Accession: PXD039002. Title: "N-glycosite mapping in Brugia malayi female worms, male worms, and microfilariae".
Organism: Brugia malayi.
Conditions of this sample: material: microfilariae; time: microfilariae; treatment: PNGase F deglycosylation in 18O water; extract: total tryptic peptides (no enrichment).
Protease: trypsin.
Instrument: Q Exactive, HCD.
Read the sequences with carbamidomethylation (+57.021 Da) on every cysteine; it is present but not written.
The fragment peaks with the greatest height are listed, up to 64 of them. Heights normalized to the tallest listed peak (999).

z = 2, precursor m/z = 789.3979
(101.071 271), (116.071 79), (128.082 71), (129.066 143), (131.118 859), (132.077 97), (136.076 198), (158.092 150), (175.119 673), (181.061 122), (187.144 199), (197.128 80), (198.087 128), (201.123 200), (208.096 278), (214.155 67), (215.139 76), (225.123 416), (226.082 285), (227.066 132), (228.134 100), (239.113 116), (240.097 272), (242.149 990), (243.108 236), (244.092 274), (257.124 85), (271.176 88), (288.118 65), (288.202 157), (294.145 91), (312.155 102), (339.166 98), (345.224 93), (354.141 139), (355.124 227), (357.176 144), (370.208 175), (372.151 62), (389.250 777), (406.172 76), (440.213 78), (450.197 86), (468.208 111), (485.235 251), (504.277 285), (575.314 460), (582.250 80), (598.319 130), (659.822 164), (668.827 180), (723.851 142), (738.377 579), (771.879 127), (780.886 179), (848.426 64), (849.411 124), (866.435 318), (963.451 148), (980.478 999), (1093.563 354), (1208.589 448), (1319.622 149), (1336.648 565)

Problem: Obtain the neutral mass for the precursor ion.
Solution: The calculation (m/z − 1.00728) × 2 returns 1576.781 Da.

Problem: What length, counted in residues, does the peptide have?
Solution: 13 amino acid residues.

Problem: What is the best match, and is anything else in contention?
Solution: LQQDINQYADTIR - confident, 99%

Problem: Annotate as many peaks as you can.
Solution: 101.07 imm. Q, 136.08 imm. Y, 158.09 y1-NH3, 175.12 y1, 187.14 internal TI-CO, 197.13 internal TI-H2O, 214.16 a2, 215.14 internal TI, 225.12 b2-NH3, 228.13 internal IN, 242.15 b2, 243.11 internal NQ, 244.09 internal QD, 257.12 internal QQ, 271.18 y2-NH3, 288.12 internal ADT, 288.20 y2, 357.18 internal QDI, 370.21 b3, 372.15 internal QQD, 389.25 y3, 406.17 internal NQY, 468.21 b4-NH3, 485.24 b4, 504.28 y4, 575.31 y5, 598.32 b5, 659.82 y11-H2O^2+, 668.83 y11^2+, 723.85 y12-H2O^2+, 738.38 y6, 780.89 p-NH3^2+, 848.43 y7-H2O, 849.41 y7-NH3, 866.44 y7, 963.45 y8-NH3, 980.48 y8, 1093.56 y9, 1208.59 y10, 1319.62 y11-NH3, 1336.65 y11

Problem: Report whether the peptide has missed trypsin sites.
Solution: None were missed.

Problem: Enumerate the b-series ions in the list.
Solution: b2, b3, b4 and b5.

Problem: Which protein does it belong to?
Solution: Spectrin beta chain (Bma-unc-70, A0A1I9G2K0), residues 1710 to 1722; the same sequence is also encoded elsewhere (other genes: 1).